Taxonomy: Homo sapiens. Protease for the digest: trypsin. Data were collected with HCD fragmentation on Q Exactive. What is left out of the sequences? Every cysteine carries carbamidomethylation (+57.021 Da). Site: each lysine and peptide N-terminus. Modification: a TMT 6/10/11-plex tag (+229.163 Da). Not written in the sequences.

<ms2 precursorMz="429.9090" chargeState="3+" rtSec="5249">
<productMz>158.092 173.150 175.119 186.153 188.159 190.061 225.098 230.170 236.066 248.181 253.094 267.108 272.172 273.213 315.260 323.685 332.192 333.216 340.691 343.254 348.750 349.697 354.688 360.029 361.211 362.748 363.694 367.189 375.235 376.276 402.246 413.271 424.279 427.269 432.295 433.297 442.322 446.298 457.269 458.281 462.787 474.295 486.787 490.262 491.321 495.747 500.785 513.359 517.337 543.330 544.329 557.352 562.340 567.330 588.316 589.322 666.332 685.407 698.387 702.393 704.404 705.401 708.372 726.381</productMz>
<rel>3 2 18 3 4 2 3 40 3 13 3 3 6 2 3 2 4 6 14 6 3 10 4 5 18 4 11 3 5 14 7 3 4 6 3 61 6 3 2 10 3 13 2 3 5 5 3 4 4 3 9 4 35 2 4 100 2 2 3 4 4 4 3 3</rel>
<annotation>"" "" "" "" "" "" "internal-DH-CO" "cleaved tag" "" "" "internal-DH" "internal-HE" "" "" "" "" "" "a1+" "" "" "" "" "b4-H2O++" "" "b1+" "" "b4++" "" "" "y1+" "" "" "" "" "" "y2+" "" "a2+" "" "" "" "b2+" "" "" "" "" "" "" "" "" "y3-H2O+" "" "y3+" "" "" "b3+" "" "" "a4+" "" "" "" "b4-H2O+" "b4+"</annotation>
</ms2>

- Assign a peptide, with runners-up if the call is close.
  MLDHEGK (99%)

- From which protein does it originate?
  Pre-mRNA-splicing factor ISY1 homolog (ISY1, Q9ULR0), residues 106 to 112.

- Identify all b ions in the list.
  b1, b2, b3 and b4.

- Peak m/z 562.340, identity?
  It is y3+ at m/z 562.340: the last 3 residues (EGK), charge 1+.